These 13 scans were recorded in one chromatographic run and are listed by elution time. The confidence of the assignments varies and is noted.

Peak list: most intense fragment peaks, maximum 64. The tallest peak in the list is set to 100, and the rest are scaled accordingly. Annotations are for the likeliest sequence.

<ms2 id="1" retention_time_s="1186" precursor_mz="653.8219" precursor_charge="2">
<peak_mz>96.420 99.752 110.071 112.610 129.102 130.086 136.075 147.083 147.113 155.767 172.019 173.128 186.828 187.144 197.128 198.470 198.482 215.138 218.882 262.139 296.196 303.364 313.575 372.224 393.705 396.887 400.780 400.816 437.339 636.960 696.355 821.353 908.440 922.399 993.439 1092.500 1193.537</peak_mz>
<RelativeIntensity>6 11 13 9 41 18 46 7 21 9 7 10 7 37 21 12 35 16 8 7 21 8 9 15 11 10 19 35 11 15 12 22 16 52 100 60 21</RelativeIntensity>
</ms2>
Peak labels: none made
Best candidate: unknown

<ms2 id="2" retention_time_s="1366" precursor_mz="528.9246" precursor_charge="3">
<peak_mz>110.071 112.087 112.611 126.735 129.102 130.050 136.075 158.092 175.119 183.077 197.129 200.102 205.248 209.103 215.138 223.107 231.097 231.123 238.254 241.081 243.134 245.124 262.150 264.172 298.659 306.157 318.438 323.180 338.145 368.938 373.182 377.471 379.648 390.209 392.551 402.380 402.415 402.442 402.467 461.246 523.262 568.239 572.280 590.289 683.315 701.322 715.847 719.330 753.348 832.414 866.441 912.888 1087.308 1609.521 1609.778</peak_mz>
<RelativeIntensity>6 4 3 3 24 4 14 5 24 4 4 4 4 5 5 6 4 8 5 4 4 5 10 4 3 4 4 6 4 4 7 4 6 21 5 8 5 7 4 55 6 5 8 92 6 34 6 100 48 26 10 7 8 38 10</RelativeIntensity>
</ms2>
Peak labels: y1 (175.119) | y2 (262.150) | y3 (390.209) | y4 (461.246) | y4^2+ (231.123) | y5 (590.289) | y6 (719.330) | y7 (832.414) | b2 (323.180) | b4 (523.262) | b6 (753.348) | b7 (866.441) | y1-NH3 (158.092) | y2-NH3 (245.124) | y3-NH3 (373.182) | y5-H2O (572.280) | y6-H2O (701.322) | b2-NH3 (306.157) | internal-AQ (200.102) | internal-EL-CO (215.138) | internal-ET (231.097) | internal-EL (243.134) | imm(H) (110.071) | imm(R-NH3) (112.087)
Best candidate: KH(cam)AETELEEAQSR, uncertain; or (cam)-KHAETELEEAQSR, outside chance
The site of the modification is ambiguous.

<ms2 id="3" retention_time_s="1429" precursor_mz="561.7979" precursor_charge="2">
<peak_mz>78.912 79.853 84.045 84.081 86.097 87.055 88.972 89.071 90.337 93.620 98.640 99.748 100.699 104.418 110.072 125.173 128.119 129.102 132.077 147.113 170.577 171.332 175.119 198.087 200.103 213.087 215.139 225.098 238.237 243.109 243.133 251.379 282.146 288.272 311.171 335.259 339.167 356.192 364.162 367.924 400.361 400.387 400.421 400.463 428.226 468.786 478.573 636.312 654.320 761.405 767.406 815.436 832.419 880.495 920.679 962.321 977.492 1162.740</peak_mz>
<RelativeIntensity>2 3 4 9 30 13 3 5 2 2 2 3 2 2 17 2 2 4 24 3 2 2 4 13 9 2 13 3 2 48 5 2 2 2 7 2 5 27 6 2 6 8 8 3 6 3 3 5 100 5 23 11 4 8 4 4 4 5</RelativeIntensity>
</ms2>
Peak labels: y1 (147.113) | y4 (428.226) | y6 (654.320) | y7 (767.406) | y8 (880.495) | b2 (243.109) | b3 (356.192) | y1-H2O (129.102) | y6-H2O (636.312) | b2-H2O (225.098) | b3-NH3 (339.167) | a1 (87.055) | internal-PEH (364.162) | imm(E-H2O) (84.045) | imm(K-NH3) (84.081) | imm(L/I) (86.097) | imm(H) (110.072)
Best candidate: (cam)-GQLIPEHSGK, favoured

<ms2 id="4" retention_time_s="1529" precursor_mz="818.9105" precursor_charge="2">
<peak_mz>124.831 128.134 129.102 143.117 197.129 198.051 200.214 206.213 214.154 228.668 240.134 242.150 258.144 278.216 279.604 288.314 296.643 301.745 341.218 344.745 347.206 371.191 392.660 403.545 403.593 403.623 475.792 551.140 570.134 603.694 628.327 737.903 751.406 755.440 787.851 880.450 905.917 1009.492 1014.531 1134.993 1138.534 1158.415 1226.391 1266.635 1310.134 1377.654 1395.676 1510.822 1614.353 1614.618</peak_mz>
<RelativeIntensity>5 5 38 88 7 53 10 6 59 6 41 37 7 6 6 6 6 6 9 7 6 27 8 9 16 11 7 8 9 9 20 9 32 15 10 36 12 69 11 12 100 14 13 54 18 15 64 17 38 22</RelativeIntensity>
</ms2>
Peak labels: y6 (751.406) | y7 (880.450) | y8 (1009.492) | y9 (1138.534) | y10 (1266.635) | y11 (1395.676) | b2 (242.150) | b3 (371.191) | b5 (628.327) | y1-H2O (129.102) | y11-H2O (1377.654) | a1 (143.117) | a2 (214.154) | internal-EK-H2O (240.134) | internal-EK (258.144)
Best candidate: (cam)-LAEKEEEFEATRK, favoured

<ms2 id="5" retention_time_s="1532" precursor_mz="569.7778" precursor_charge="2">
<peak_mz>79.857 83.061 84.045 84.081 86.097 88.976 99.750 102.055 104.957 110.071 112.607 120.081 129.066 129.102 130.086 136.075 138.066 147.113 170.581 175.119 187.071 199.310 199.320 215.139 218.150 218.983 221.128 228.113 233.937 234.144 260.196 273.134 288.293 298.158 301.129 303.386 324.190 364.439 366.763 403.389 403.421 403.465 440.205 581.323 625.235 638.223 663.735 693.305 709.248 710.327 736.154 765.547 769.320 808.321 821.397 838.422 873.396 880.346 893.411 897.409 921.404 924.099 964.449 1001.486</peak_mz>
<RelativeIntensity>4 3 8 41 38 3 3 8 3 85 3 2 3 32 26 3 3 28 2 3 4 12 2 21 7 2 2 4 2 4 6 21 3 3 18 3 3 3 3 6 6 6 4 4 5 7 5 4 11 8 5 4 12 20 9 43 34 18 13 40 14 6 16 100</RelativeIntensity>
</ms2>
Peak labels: y1 (147.113) | y2 (218.150) | y5 (581.323) | y7 (838.422) | y8 (1001.486) | b2 (301.129) | b5 (709.248) | b6 (808.321) | b7 (921.404) | y1-H2O (129.102) | y1-NH3 (130.086) | y7-NH3 (821.397) | a2 (273.134) | a7 (893.411) | imm(E-H2O) (84.045) | imm(K-NH3) (84.081) | imm(L/I) (86.097) | imm(E) (102.055) | imm(H) (110.071) | imm(Y) (136.075)
Best candidate: HYQEEVLAK with a sodium ion in place of a proton (+21.982 Da); the site is not settled, probable

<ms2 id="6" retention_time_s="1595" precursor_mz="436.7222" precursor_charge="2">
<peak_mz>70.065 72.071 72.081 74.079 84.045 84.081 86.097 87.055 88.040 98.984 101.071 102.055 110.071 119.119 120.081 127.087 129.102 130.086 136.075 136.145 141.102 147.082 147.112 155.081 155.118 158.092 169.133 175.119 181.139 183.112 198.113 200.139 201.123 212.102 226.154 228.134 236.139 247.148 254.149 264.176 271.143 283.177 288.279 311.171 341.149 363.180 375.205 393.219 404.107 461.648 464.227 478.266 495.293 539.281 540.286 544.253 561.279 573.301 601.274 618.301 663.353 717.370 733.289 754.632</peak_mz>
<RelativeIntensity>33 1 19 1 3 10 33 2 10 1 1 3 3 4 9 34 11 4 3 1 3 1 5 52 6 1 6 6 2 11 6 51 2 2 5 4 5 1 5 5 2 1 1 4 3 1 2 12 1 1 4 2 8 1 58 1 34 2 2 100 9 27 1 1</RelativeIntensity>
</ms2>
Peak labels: y1 (175.119) | y3 (363.180) | y4 (464.227) | y5 (561.279) | y6 (618.301) | y7 (717.370) | b2 (155.081) | b3 (254.149) | b4 (311.171) | y1-NH3 (158.092) | y5-NH3 (544.253) | y6-NH3 (601.274) | b3-H2O (236.139) | a2 (127.087) | a3 (226.154) | a4 (283.177) | imm(P) (70.065) | imm(V) (72.081)
Best candidate: GPVGPTGMR selected as M+1, probable
Modifications: none | Explained intensity: 52% | Backbone bonds with an ion: 6 of 8

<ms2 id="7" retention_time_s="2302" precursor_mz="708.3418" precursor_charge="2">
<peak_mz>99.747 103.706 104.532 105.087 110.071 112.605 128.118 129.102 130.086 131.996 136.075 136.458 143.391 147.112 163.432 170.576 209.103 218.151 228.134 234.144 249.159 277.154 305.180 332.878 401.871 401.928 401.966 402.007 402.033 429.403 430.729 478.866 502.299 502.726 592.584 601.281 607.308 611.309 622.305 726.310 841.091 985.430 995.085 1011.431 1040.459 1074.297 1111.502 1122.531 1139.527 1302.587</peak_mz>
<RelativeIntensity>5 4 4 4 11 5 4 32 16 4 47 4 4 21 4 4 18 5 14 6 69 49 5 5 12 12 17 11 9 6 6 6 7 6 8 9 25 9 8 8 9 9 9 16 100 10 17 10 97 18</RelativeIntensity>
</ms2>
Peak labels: y1 (147.112) | y2 (234.144) | y3 (305.180) | y10 (1040.459) | y11 (1139.527) | y12 (1302.587) | b2 (277.154) | b10 (1111.502) | y1-H2O (129.102) | y1-NH3 (130.086) | a2 (249.159) | imm(Y) (136.075)
Best candidate: IYVGENEIGNASK, carrying a sodium ion in place of a proton (+21.982 Da) at an undetermined site, probable

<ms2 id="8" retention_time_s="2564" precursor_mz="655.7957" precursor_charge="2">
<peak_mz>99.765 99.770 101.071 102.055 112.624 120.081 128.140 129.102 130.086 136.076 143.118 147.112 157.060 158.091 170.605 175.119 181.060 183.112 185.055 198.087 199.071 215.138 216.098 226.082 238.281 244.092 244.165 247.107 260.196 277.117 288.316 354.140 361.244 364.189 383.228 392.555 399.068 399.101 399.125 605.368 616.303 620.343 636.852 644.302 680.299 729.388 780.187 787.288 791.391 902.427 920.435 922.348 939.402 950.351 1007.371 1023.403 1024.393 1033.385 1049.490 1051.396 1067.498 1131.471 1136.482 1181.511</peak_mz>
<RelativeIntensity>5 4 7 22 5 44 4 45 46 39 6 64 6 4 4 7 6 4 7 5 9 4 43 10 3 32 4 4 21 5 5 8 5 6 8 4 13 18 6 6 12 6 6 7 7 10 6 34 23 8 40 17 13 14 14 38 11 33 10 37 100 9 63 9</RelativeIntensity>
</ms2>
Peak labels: y1 (147.112) | y2 (260.196) | y3 (361.244) | y8 (920.435) | y9 (1067.498) | b2 (244.092) | b7 (787.288) | b8 (950.351) | b9 (1051.396) | y1-H2O (129.102) | y1-NH3 (130.086) | y8-H2O (902.427) | y9-H2O (1049.490) | b2-H2O (226.082) | b9-H2O (1033.385) | a2 (216.098) | a8 (922.348) | a9 (1023.403) | internal-TL (215.138) | internal-EF (277.117) | imm(E) (102.055) | imm(F) (120.081) | imm(Y) (136.076)
Best candidate: NEFESSAYTLK plus a sodium ion in place of a proton (+21.982 Da), site not determined, probable

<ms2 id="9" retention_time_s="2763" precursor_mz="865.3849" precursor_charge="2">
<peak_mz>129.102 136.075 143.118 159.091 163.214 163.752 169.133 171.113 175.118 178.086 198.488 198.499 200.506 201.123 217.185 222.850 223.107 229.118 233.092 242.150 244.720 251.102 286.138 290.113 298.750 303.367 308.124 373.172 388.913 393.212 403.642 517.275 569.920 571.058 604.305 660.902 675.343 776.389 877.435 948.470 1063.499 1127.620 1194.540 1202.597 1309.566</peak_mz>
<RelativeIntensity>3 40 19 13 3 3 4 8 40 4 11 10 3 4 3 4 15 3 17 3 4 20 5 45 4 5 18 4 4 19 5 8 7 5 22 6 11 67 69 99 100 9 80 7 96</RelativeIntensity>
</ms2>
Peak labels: y1 (175.118) | y4 (517.275) | y5 (604.305) | y6 (675.343) | y7 (776.389) | y8 (877.435) | y9 (948.470) | y10 (1063.499) | y11 (1194.540) | y12 (1309.566) | b2 (251.102) | b3 (308.124) | b2-H2O (233.092) | b3-H2O (290.113) | a2 (223.107) | internal-GI-CO (143.118) | internal-GI (171.113) | internal-ID-CO (201.123) | internal-ID (229.118) | internal-GID (286.138) | internal-SGID (373.172) | imm(Y) (136.075)
Best candidate: YSGIDMN(deam)ATTASVQDR, secure
Modifications: deamidation on N7 | Explained intensity: 85% | Backbone bonds with an ion: 12 of 15

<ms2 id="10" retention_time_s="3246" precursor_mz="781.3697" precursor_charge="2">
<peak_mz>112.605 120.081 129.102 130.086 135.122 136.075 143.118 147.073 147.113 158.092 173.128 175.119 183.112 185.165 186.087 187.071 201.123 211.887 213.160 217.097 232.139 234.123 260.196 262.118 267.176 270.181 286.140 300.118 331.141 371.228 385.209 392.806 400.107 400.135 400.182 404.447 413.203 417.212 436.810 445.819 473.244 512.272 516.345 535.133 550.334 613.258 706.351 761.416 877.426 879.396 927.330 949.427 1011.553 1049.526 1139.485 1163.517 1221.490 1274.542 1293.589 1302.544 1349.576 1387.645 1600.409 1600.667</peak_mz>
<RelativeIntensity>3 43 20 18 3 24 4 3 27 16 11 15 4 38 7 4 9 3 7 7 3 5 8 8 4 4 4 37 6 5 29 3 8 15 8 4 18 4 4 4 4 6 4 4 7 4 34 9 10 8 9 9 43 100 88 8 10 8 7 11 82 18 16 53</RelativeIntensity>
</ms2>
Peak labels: y1 (147.113) | y2 (260.196) | y7 (949.427) | y9 (1163.517) | y11 (1349.576) | b2 (213.160) | b3 (270.181) | b10 (1139.485) | b11 (1302.544) | y1-H2O (129.102) | y1-NH3 (130.086) | y10-H2O (1274.542) | a2 (185.165) | internal-GEV (286.140) | imm(Y) (136.075)
Best candidate: VIGEVDEYPDYIK + a sodium ion in place of a proton (+21.982 Da) (site open), probable

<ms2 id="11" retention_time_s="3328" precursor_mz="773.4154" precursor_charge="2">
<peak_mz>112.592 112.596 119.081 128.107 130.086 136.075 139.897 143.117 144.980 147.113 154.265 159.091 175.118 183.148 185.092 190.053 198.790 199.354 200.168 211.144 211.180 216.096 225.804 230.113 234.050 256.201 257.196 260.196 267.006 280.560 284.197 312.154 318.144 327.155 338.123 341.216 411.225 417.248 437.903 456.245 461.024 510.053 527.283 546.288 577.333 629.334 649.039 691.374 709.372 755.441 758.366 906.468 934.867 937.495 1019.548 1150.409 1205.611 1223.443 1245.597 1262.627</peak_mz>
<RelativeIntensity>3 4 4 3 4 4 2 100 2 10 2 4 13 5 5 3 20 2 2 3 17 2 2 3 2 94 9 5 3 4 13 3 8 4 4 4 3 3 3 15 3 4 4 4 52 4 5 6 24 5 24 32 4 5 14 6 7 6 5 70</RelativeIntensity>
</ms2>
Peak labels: y1 (147.113) | y2 (260.196) | y5 (577.333) | y6 (691.374) | y8 (906.468) | y9 (1019.548) | y11 (1205.611) | y12 (1262.627) | b2 (284.197) | b3 (341.216) | b4 (456.245) | b5 (527.283) | y1-NH3 (130.086) | y12-NH3 (1245.597) | a1 (143.117) | a2 (256.201) | internal-SQ (216.096) | internal-PGY (318.144) | imm(Y) (136.075)
Best candidate: (cam)-LIGDALSQNPGYLK, favoured

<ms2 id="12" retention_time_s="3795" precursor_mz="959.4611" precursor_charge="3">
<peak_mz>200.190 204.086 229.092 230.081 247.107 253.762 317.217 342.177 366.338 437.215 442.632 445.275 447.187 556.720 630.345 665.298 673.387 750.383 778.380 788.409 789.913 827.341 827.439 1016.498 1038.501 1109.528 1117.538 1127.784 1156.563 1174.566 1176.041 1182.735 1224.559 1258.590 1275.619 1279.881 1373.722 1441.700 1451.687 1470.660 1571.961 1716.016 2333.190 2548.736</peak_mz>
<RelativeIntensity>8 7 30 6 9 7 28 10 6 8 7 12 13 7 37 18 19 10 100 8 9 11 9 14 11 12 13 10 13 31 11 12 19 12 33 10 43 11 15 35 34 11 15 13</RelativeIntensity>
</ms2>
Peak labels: y3 (317.217) | y4 (445.275) | y6 (673.387) | y7 (788.409) | y9 (1016.498) | y10 (1117.538) | y11 (1174.566) | y12 (1275.619) | b2 (229.092) | b3 (342.177) | b6 (665.298) | b7 (778.380) | b9 (1038.501) | b10 (1109.528) | b11 (1224.559) | y11-H2O (1156.563) | y12-NH3 (1258.590) | b13-H2O (1470.660) | a7 (750.383) | internal-LADH (437.215) | internal-PYAD (447.187)
Best candidate: NNLADHLPYADYTLTGTNNN(deam)DIQGIK, probable
Modifications: deamidation on N20 | Explained intensity: 59% | Backbone bonds with an ion: 15 of 25

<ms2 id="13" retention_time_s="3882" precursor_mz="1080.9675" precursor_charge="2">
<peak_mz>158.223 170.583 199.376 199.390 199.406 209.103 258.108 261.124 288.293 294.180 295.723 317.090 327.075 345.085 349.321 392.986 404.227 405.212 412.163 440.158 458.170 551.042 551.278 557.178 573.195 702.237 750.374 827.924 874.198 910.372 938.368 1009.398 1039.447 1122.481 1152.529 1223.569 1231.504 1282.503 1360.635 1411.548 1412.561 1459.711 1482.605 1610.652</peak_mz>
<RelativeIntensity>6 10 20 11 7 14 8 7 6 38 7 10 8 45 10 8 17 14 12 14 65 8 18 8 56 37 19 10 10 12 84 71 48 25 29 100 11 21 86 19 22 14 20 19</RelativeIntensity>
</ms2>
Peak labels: y2 (294.180) | y4 (551.278) | y6 (750.374) | y8 (1039.447) | y9 (1152.529) | y10 (1223.569) | y11 (1360.635) | y12 (1459.711) | b3 (345.085) | b4 (458.170) | b5 (573.195) | b6 (702.237) | b8 (938.368) | b9 (1009.398) | b10 (1122.481) | b11 (1282.503) | b12 (1411.548) | b13 (1482.605) | b14 (1610.652) | y3-H2O (404.227) | y3-NH3 (405.212) | b3-H2O (327.075) | b4-H2O (440.158) | a3 (317.090) | a8 (910.372) | internal-HA (209.103) | internal-QE (258.108) | b12 isotope (1412.561)
Best candidate: C(cam)N(-nh3)SLDEVHALC(cam)EAQEQFK, favoured

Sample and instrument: The specimen is from Schistosoma mansoni. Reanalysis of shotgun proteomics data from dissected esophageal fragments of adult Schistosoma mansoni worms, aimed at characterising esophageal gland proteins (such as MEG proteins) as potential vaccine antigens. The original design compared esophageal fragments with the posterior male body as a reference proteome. Sample conditions: material: esophageal fragment of adult worm; time: adult, 45 days after mouse infection. The sample was digested using trypsin. Acquired on Q Exactive HF.